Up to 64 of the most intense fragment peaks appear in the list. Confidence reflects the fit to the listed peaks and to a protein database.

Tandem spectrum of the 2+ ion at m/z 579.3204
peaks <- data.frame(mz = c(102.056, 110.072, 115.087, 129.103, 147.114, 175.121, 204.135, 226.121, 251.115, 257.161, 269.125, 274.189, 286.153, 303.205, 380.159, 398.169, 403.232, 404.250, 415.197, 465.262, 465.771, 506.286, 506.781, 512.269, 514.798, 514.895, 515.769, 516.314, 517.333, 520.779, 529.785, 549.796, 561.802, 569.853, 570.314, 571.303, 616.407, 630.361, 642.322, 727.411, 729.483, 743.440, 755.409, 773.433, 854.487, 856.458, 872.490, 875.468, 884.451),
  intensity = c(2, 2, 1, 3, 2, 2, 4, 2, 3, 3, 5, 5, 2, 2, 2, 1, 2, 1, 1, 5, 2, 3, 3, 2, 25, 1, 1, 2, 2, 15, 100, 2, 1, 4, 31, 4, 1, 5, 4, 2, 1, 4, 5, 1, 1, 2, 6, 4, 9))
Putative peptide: ERELNIERV
Reliability: 99%
Could also be: none
Formula: C48H84N16O17; Share of listed intensity explained: 47%; Cleavages seen: 8 of 8; Measured neutral mass: 1156.626 Da; Order not fixed by the main ion series: none
Peak identities: 570.314 = precursor-H2O^2+, 514.798 = y8^2+, 520.779 = b8^2+, 884.451 = b7, 872.490 = y7, 755.409 = b6, 630.361 = y5, 274.189 = y2, 269.125 = b2-NH3, 642.322 = b5, 743.440 = y6, 506.286 = y8-NH3^2+, 257.161 = y2-NH3, 403.232 = y3, 516.314 = y4, 727.411 = a6, 286.153 = b2, 102.056 = a1, 856.458 = a7, 512.269 = b8-NH3^2+, 398.169 = b3-NH3, 854.487 = y7-H2O, 415.197 = b3
Probably co-isolated: QGNKLVLTVGK, 2+, precursor 578.86. Ions: 147.114 = y1, 204.135 = y2, 303.205 = y3, 404.250 = y4, 517.333 = y5, 616.407 = y6

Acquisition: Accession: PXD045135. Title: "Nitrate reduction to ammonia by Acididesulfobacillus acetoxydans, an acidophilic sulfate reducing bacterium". Sample source (organism): Acididesulfobacillus acetoxydans. Recorded for this sample: strain: DSM 29876; material: cells; medium: anoxic basal medium with glycerol and yeast extract; time: mid-exponential phase; treatment: sulfate as electron acceptor (20 mM sulfate). For digestion, trypsin was used. Note that the data were acquired on Orbitrap Exploris 480 with HCD fragmentation.